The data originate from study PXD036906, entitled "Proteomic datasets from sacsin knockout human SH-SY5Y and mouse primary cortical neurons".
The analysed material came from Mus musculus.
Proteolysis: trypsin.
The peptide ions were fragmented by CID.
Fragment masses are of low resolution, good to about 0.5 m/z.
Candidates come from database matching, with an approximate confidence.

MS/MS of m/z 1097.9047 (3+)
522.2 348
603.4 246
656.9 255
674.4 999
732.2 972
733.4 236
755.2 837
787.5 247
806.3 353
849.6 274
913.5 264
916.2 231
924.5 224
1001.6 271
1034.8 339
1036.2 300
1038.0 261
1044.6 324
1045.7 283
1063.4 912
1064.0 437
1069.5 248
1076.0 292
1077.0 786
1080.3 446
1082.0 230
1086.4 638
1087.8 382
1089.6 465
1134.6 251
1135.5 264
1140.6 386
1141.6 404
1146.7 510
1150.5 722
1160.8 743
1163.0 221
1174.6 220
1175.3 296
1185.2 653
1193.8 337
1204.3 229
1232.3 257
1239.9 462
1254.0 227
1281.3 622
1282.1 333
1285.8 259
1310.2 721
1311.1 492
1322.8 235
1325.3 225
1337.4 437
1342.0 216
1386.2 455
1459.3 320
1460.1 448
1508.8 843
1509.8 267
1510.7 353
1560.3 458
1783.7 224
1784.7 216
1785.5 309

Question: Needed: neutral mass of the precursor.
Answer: 3290.692 Da, i.e. (m/z − 1.00728) × 3.

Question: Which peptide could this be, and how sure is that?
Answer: (+229.16)-YEPIPFSASMNESTPTGITDHIAQVK(+229.16)
Estimated confidence: high, 99%
Could also be: nothing close

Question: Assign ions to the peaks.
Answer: 603.4 -> y3, 674.4 -> y4, 787.5 -> y5, 924.5 -> y6, 1140.6 -> y8, 1508.8 -> y12, 755.2 -> y12(2+), 913.5 -> y15(2+), 1036.2 -> y17(2+), 1232.3 -> y21(2+), 1337.4 -> y23(2+), 522.2 -> b2, 732.2 -> b4, 1063.4 -> b7, 1134.6 -> b8, 1783.7 -> b14, 1077.0 -> b18(2+), 1509.8 -> y12 13C, 1784.7 -> b14 13C